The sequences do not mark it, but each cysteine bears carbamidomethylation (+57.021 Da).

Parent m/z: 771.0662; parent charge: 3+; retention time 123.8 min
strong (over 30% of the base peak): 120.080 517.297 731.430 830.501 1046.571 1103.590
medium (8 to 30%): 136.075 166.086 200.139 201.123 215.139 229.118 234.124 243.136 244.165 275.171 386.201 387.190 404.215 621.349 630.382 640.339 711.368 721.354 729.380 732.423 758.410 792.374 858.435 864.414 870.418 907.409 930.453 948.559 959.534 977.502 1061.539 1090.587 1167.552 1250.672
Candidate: IGSELGTAFANFGSEVTILEGAK (prob. 0.99)
Mods: none
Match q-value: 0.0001
Termini: one end was not made by the enzyme
Stretches of unproven order: I1-E4, L5-A8, F9-N11, G21-K23
Explained peaks: 120.08 immonium F, 200.14 y2-H2O, 201.12 y2-NH3, 215.14 TI internal, 229.12 EV internal, 243.14 EL internal, 275.17 y3, 386.20 y4-H2O, 387.19 b4, 404.22 y4, 517.30 y5, 630.38 y6, 640.34 b7-H2O, 711.37 b8-H2O, 729.38 b8, 731.43 y7, 830.50 y8, 858.44 b9-H2O, 959.53 y9, 1046.57 y10, 1061.54 b11, 1103.59 y11, 1250.67 y12

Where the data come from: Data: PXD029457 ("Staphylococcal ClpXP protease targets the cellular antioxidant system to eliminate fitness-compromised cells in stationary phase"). Sampled organism(s): Staphylococcus aureus. enzyme=trypsin. The peptides were measured on Orbitrap Fusion Lumos.